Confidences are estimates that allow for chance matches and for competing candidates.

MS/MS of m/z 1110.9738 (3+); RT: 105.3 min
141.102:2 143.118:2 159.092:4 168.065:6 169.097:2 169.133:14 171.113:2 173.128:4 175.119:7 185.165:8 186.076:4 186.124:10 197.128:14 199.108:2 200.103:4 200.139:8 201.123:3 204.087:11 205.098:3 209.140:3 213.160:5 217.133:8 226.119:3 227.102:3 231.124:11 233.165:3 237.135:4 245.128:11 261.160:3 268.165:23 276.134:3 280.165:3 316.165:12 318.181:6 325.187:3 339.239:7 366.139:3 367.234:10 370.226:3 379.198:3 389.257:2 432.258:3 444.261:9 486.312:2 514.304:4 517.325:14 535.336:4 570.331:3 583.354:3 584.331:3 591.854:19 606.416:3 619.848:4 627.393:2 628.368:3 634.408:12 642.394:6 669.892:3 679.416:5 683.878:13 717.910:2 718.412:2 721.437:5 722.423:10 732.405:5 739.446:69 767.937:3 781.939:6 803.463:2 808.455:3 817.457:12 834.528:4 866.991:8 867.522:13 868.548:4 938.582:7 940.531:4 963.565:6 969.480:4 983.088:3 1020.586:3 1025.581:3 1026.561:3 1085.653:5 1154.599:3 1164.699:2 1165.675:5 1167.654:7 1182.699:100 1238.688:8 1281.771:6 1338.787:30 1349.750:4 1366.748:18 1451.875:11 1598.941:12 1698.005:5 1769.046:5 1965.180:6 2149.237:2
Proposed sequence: VLGKHVSLEGFAQPVAVFLGVPFAKPPLGSLR
How sure: 99%
Mods: none; Chemical formula: C159H252N40O38; Precursor mass error: -0.6 ppm; Bonds covered: 24 of 31; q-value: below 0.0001; Stretches of unproven order: V1-L2, G3-H5, A24-K25, P27-L28, G29-L31
Assigned peaks: y1 (175.119); y4 (432.258); y6 (642.394); y7 (739.446); y7²⁺ (370.226); y9 (938.582); y10 (1085.653); y11 (1182.699); y11²⁺ (591.854); y12 (1281.771); y13 (1338.787); y13²⁺ (669.892); y14 (1451.875); y15 (1598.941); y16 (1698.005); y17 (1769.046); y19 (1965.180); y19²⁺ (983.088); b2 (213.160); b5 (535.336); b6 (634.408); b7 (721.437); b8 (834.528); b9 (963.565); b10 (1020.586); b11 (1167.654); b11²⁺ (584.331); b12 (1238.688); b12²⁺ (619.848); b13 (1366.748); b13²⁺ (683.878); b14²⁺ (732.405); b15²⁺ (781.939); b16²⁺ (817.457); b17²⁺ (866.991); b18²⁺ (940.531); b20²⁺ (1025.581); b21 (2149.237); y7-NH3 (722.423); y11-H2O (1164.699); y11-NH3 (1165.675); b5-H2O (517.325); b16-H2O²⁺ (808.455); a2 (185.165); internal LG-CO (143.118); internal PV-CO (169.133); internal LG (171.113); internal SL-CO (173.128); internal GK (186.124); internal PV (197.128); internal AQ (200.103); internal AK (200.139); internal SL (201.123); internal GF (205.098); internal HV-CO (209.140); internal PF-CO (217.133); internal QP (226.119); internal FL-CO (233.165); internal HV (237.135); internal PF (245.128); internal FL (261.160); internal PVA (268.165); internal GFA (276.134); internal PFA (316.165); internal AVF (318.181); internal QPV (325.187); internal PVAV (367.234); internal PFAK (444.261); internal PVAVF (514.304)

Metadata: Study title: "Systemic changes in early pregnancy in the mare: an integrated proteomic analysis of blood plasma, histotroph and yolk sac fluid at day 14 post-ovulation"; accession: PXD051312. Sampled organism(s): Equus caballus. enzyme=trypsin. Fragmentation: HCD.